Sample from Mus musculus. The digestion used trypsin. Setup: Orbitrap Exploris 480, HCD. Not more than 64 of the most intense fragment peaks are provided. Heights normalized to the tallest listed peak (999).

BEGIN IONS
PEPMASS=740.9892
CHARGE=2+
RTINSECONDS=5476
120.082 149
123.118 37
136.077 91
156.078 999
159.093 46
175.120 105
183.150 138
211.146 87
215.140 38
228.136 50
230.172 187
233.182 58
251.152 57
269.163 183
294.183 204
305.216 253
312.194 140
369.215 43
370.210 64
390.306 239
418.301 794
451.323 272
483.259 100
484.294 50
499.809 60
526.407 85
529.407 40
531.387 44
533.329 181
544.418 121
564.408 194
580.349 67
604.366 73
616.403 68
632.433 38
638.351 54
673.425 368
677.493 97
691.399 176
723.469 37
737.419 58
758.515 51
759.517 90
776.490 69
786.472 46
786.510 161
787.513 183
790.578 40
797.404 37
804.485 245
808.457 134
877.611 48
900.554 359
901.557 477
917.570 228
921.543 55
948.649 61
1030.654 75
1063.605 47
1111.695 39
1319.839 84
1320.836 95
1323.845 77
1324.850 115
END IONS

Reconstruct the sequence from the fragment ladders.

Precursor neutral mass is 1479.964 Da (m/z 740.9892, charge state 2+).

Beginning at water plus a proton (19.018), read the y ions from the C-terminus:
y1 451.323: +432.305 = K(+304.21)
y2 564.408: +113.085 = L/I
y3 677.493: +113.085 = L/I
y4 790.578: +113.085 = L/I
y5 877.611: +87.033 = S
y6 948.649: +71.038 = A
From: last y ion; to: whole peptide (MH+); difference: 532.32 = tentatively D + L/I, or E + V, after taking off the terminal +304.21, order unknown

Take a proton (1.007) as the start and read the b series from the N-terminus:
b1 418.301: +417.294 = L/I with the terminal +304.21
b2 533.329: +115.028 = D
b3 604.366: +71.037 = A
b4 691.399: +87.033 = S
b5 804.485: +113.086 = L/I
b6 917.570: +113.085 = L/I
b7 1030.654: +113.084 = L/I
Taking water and the last b ion from MH+ leaves 432.31 = K(+304.21)

The peptide that matches is (tmtpro)-LDASLIIK(tmtpro), with a calculated mass of 1479.952 Da. The steps do not tell L from I, so the letters chosen there are not shown by the ladders.

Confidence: very high
Assignments:
418.301	b1
451.323	y1
305.216	cleaved tag
804.485	b5
390.306	a1
917.570	b6
564.408	y2
533.329	b2
691.399	b4
677.493	y3
1030.654	b7
604.366	b3
776.490	a5
948.649	y6
877.611	y5
786.472	b5-H2O
790.578	y4